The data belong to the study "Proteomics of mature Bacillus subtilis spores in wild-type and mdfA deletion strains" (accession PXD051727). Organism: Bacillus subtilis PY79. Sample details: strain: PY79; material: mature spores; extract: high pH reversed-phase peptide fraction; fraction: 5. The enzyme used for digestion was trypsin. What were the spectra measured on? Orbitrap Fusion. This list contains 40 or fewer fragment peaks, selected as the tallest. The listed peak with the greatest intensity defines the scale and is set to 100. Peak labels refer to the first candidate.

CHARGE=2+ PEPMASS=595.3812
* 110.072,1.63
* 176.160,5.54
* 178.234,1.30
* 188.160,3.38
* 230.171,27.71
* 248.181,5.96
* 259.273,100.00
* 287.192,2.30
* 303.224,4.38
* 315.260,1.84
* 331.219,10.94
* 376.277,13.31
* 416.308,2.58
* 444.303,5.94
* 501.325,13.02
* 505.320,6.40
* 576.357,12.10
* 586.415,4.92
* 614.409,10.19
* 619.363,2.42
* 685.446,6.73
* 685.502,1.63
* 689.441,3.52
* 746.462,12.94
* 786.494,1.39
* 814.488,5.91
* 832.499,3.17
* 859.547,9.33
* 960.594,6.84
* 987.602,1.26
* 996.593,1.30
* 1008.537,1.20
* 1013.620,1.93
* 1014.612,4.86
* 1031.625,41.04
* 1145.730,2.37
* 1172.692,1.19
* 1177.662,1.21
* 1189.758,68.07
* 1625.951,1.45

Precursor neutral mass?
1188.748 Da = 2 × (m/z − 1.00728).

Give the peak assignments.
y1 +K[TMT6plex] 376.277; y2 +E 505.320; y3 +A 576.357; y4 +I 689.441; y5 +G 746.462; y6 +L 859.547; b1 +[TMT6plex]-T 331.219; b2 +L 444.303; b3 +G 501.325; b4 +I 614.409; b5 +A 685.446; b6 +E 814.488; a1 303.224; a2 416.308; a4 586.415; a6 786.494; precursor 1189.758; tag ion 230.171

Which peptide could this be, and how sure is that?
[TMT6plex]-TLGIAEK[TMT6plex]
Conf.: 99%
Not ruled out: none in contention